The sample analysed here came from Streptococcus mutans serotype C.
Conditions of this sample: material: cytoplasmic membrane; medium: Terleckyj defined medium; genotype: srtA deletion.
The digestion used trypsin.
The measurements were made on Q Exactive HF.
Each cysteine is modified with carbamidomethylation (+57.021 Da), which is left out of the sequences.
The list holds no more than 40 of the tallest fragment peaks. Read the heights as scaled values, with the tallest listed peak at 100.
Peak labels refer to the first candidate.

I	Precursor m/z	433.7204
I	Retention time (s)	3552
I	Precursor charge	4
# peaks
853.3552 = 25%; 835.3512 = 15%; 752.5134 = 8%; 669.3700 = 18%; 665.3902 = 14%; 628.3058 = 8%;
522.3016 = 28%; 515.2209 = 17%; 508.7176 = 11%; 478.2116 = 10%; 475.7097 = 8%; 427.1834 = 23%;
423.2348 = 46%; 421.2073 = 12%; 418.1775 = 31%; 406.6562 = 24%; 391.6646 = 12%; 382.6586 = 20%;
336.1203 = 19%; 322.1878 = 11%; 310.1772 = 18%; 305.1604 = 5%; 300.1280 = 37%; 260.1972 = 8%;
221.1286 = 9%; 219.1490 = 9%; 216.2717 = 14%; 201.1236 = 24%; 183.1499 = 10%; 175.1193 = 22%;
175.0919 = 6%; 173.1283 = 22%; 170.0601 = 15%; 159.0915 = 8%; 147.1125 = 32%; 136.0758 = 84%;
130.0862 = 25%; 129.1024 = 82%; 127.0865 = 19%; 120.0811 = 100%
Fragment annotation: 120.0811 immonium F, 136.0758 immonium Y, 173.1283 VT-CO internal, 175.1193 y1+, 201.1236 VT internal, 305.1604 y2-NH3+, 322.1878 y2+, 382.6586 b7-H2O++, 391.6646 b7++, 418.1775 b8-H2O++, 423.2348 y3+, 427.1834 b8++, 475.7097 b9++, 522.3016 y4+, 669.3700 y5+, 835.3512 b8-H2O+, 853.3552 b8+
Suggested sequence: AHDAHYSAPIFVTFR (confidence 99%)
Molecular formula: C81H114N22O21 | Bond coverage: 8 of 14 | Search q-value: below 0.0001 | From protein: DNA-directed RNA polymerase subunit beta (rpoB, Q8DS46) | Organism: Streptococcus mutans | Order not fixed by the main ion series: A1-S7